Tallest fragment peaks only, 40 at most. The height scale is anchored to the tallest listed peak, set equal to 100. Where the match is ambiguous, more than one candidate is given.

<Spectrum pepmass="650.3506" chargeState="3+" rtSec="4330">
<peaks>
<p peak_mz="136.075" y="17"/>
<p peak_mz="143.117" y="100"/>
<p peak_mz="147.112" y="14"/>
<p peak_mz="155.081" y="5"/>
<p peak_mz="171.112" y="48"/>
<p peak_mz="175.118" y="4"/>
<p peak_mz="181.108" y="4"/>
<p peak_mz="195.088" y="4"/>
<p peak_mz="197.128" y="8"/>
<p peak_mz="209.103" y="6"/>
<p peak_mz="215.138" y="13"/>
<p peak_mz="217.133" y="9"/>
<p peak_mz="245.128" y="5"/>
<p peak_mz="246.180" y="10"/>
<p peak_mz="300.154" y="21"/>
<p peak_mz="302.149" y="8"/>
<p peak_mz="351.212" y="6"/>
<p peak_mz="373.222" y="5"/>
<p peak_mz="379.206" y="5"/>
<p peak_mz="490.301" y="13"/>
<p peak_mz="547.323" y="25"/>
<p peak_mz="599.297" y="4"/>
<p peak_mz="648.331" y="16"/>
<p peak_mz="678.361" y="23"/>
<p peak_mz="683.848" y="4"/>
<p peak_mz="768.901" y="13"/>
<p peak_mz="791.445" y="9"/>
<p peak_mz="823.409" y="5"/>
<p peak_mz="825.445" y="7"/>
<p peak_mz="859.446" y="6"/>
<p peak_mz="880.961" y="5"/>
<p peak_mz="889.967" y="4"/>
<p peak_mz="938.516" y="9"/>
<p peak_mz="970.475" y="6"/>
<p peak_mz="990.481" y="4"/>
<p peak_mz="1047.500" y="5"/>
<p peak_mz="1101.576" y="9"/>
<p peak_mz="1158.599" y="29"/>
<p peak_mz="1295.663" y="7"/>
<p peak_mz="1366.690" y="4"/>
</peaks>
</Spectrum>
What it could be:
1) GLEIGLAHGYFLMGPFVK | almost certain, 99%
Formula: C94H141N21O22S
Calculated mass: 1948.0281 Da
Explained intensity: 88%
Bond coverage: 15 of 17
From protein: Photosystem I reaction center subunit XI (psaL, A0T0M6)
Residues: 47-64
Taxon: Phaeodactylum tricornutum
Measured neutral mass: 1948.030 Da
Order not fixed by the main ion series: G1-L2, G5-L6
Fragment matches: immonium Y 136.075 | a2 143.117 | y1 147.112 | int. GP 155.081 | b2 171.112 | int. AH-CO 181.108 | int. HG 195.088 | y3^2+ 197.128 | int. AH 209.103 | int. PF-CO 217.133 | int. PF 245.128 | y2 246.180 | b3 300.154 | int. GPF 302.149 | int. GLAH 379.206 | y4 490.301 | y5 547.323 | y11^2+ 648.331 | y6 678.361 | y12^2+ 683.848 | y14^2+ 768.901 | b8 791.445 | y15^2+ 825.445 | y16-H2O^2+ 880.961 | y16^2+ 889.967 | y8 938.516 | y9 1101.576 | b11 1158.599 | y11 1295.663 | y12 1366.690

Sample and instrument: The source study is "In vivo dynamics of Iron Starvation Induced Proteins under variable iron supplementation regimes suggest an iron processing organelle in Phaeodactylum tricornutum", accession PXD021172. Origin (species): Phaeodactylum tricornutum. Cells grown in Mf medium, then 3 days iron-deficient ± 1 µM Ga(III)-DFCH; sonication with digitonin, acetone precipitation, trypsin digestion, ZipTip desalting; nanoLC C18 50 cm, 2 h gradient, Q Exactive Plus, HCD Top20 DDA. Experimental condition: material: cells. Digested with trypsin. The experiment used Q Exactive Plus as its mass spectrometer.